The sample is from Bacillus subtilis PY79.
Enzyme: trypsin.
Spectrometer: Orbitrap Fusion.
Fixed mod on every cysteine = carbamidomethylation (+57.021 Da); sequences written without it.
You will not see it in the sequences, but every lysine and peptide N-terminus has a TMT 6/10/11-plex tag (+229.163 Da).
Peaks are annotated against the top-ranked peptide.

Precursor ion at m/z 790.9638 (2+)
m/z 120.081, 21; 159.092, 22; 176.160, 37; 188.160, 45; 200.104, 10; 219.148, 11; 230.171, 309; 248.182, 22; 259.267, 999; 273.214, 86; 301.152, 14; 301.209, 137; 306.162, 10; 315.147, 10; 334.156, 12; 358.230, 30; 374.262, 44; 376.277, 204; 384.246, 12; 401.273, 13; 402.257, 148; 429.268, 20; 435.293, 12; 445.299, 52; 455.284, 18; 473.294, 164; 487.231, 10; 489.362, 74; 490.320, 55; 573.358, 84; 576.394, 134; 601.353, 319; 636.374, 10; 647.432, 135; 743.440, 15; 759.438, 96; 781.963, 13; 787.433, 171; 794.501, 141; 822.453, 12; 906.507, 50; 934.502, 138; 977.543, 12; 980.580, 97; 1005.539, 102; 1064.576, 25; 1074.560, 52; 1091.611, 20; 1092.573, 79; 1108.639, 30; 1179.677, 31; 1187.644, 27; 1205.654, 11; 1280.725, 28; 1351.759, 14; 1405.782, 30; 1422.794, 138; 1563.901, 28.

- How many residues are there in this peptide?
  It has 10 residues.

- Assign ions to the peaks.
  376.277 y1 +K; 489.362 y2 +I; 576.394 y3 +S; 647.432 y4 +A; 794.501 y5 +F; 980.580 y6 +W; 1108.639 y7 +Q; 1179.677 y8 +A; 1280.725 y9 +T; 301.209 b1 +A; 402.257 b2 +T; 473.294 b3 +A; 601.353 b4 +Q; 787.433 b5 +W; 934.502 b6 +F; 1005.539 b7 +A; 1092.573 b8 +S; 1205.654 b9 +I; 1091.611 y7-NH3; 384.246 b2-H2O; 455.284 b3-H2O; 1074.560 b8-H2O; 1187.644 b9-H2O; 273.214 a1; 374.262 a2; 445.299 a3; 573.358 a4; 759.438 a5; 906.507 a6; 977.543 a7; 1064.576 a8; 781.963 prec-H2O^2; 200.104 internal AQ; 301.152 internal TAQ; 306.162 internal WF-CO; 315.147 internal QW; 334.156 internal WF; 487.231 internal TAQW; 120.081 Imm-F; 159.092 Imm-W; 230.171 cleaved tag

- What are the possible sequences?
  ATAQWFASIK (firm)

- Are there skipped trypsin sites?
  Missed sites: 0.

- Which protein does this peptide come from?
  Isoleucine--tRNA ligase (ileS, Q45477), residues 407 to 416.

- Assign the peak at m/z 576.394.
  Ion: y3. m/z: 576.394. Corresponds to the last 3 residues (SIK), charge 1+.

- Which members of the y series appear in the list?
  y1, y2, y3, y4, y5, y6, y7, y8 and y9.